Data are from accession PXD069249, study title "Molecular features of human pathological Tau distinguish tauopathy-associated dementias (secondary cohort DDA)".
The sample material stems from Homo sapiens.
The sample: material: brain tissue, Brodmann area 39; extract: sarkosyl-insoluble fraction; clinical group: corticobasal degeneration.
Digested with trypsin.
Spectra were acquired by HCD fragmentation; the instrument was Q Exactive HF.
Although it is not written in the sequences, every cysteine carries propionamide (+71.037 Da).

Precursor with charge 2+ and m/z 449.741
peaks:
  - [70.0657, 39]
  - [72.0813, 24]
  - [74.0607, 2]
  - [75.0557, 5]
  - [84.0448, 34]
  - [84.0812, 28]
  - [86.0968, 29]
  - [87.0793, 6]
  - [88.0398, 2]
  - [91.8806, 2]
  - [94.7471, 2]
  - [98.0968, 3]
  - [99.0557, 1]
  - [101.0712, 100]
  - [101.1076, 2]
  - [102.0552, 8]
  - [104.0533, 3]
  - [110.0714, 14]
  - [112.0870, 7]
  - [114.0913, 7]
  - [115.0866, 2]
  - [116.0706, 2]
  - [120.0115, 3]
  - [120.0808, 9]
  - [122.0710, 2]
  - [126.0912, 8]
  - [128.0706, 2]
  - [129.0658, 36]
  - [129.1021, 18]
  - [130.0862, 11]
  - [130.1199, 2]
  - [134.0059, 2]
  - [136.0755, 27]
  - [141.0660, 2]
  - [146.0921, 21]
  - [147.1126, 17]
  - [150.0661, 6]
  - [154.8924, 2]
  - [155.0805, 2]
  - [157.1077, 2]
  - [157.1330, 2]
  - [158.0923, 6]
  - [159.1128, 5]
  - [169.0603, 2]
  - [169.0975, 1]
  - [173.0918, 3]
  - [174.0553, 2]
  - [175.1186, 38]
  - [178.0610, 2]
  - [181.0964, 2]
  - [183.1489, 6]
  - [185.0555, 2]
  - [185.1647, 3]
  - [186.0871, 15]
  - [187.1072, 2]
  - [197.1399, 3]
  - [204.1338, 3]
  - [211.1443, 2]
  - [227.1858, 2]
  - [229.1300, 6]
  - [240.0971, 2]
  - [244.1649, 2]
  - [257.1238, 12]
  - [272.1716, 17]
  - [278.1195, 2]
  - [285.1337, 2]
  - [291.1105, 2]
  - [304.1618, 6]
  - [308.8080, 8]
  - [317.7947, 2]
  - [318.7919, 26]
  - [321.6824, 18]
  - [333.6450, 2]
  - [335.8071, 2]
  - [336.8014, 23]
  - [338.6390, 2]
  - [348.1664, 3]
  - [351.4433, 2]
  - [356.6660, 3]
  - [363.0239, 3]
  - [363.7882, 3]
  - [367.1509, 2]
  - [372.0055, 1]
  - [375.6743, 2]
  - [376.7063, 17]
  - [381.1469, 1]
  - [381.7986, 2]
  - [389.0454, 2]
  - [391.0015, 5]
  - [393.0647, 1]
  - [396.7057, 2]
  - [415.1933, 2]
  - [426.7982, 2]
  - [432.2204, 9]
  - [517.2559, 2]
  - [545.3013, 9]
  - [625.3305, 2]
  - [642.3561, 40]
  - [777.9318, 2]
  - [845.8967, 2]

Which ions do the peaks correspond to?
y1 +R: 175.1186
y2 +E: 304.1618
y3 +Q: 432.2204
y4 +L: 545.3013
y5 +P: 642.3561
y5(2+): 321.6824
b2 +AG: 129.0658
b3 +Q: 257.1238
y1-H2O: 157.1077
y1-NH3: 158.0923
y3-NH3: 415.1933
y5-NH3: 625.3305
y6-H2O(2+): 376.7063
b3-NH3: 240.0971
a2: 101.0712
a3: 229.1300
internal PL-CO: 183.1489
internal GQ: 186.0871
internal PL: 211.1443
immonium P: 70.0657
immonium E-H2O: 84.0448
immonium L/I: 86.0968
immonium E: 102.0552
immonium R-NH3: 112.0870

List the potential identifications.
AGQPLQER (99%)

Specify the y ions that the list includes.
y1, y2, y3, y4 and y5.

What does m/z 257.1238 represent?
The ion observed at m/z 257.1238 is b3. It represents the first 3 residues (AGQ), charge 1+.